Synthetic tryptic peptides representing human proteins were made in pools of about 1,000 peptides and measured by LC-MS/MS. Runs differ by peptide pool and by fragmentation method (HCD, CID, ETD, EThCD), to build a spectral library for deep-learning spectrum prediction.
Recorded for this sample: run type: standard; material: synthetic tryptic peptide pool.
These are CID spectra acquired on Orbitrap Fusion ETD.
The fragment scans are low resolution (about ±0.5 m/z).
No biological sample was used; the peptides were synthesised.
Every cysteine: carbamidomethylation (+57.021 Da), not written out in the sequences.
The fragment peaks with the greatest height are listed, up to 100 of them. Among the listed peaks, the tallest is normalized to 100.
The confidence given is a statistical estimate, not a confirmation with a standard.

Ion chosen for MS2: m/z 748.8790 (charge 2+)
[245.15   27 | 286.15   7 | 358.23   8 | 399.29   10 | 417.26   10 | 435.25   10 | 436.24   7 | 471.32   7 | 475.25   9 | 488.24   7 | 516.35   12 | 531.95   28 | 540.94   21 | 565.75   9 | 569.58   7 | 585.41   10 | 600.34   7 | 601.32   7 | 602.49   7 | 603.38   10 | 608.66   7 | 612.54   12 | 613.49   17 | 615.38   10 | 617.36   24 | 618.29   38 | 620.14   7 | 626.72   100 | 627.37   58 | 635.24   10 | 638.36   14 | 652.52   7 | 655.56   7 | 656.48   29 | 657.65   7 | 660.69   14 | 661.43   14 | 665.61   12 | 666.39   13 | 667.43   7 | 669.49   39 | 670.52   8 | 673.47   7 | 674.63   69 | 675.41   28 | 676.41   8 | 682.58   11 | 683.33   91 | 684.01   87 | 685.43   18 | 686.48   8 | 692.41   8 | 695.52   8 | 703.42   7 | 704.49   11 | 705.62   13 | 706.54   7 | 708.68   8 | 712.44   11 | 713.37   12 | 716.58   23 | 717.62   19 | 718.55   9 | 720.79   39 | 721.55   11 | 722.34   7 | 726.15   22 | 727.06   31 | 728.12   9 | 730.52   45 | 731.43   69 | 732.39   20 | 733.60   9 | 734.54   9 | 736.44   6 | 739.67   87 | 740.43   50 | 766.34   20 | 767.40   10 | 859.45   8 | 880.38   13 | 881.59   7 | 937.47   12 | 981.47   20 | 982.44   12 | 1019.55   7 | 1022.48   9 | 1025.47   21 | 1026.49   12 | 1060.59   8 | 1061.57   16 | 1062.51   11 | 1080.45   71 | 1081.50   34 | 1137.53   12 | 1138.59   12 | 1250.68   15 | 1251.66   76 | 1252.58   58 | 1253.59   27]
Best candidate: RGNFYQNTVGDLL (99%)
Mods: none; Molecular formula: C66H101N19O21; Mass error: +1.0 ppm; Intensity explained: 34%; Bond coverage: 9 of 12; Precursor neutral mass: 1495.743 Da; Order taken from the database: R1-F4
Peak labels: [(245.15, "y2"), (417.26, "y4"), (475.25, "b4"), (516.35, "y5"), (617.36, "y6"), (626.72, "b11²⁺"), (638.36, "b5"), (683.33, "b12²⁺"), (713.37, "y7-H2O"), (731.43, "y7"), (732.39, "y7+i"), (739.67, "prec-H2O²⁺"), (766.34, "b6"), (767.40, "b6+i"), (859.45, "y8"), (880.38, "b7"), (981.47, "b8"), (982.44, "b8+i"), (1022.48, "y9"), (1080.45, "b9"), (1081.50, "b9+i"), (1137.53, "b10")]